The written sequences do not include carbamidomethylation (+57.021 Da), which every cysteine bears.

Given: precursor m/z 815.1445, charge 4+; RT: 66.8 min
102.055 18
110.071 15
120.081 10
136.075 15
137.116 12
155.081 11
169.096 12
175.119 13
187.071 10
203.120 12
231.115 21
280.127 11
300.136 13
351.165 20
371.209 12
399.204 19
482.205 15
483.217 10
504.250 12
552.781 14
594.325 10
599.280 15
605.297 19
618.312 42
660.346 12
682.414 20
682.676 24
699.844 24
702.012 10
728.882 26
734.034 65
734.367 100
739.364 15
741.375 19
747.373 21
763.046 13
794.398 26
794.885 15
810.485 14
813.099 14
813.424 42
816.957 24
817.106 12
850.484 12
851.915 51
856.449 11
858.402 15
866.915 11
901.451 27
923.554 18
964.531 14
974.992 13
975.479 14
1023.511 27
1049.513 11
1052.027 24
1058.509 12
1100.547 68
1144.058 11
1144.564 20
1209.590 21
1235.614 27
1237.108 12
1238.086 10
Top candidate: EAPAMVSVGESPGPFVDMGTLQNRGPENSKR, 90%
Mass error: -3.6 ppm | From protein: Protein NYNRIN (NYNRIN, Q9P2P1) | Precursor neutral mass: 3256.549 Da | Residues the ladder does not order: E1-V6, S7-V8, G9-E10, G19-K30
Annotation:
y1+ +R 175.12
y13++ 728.88
y14++ +M 794.40
y15++ +D 851.92
y16++ +V 901.45
y17++ +F 974.99
y18++ +P 1023.51
y18+++ 682.68
y19++ +G 1052.03
y20++ +P 1100.55
y20+++ 734.03
y21++ +S 1144.06
y21+++ 763.05
y23++ +GE 1237.11
b6+ 599.28
b3-H2O+ 280.13
b4-H2O+ 351.17
b5-H2O+ 482.21
a1+ 102.06
internal-PAM 300.14
internal-PAMV 399.20
imm F 120.08
y20+++ isotope 734.37
y21++ isotope 1144.56

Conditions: The sample originates from Homo sapiens. Sample conditions: extract: whole proteome; method: triplex SILAC (light/medium/heavy), basic reversed-phase fractionation, Q Exactive; silac mix: light lenalidomide 1 uM, medium lenalidomide 10 uM, heavy DMSO; fraction: 10. The digest was prepared with trypsin. Ion dissociation was performed by HCD.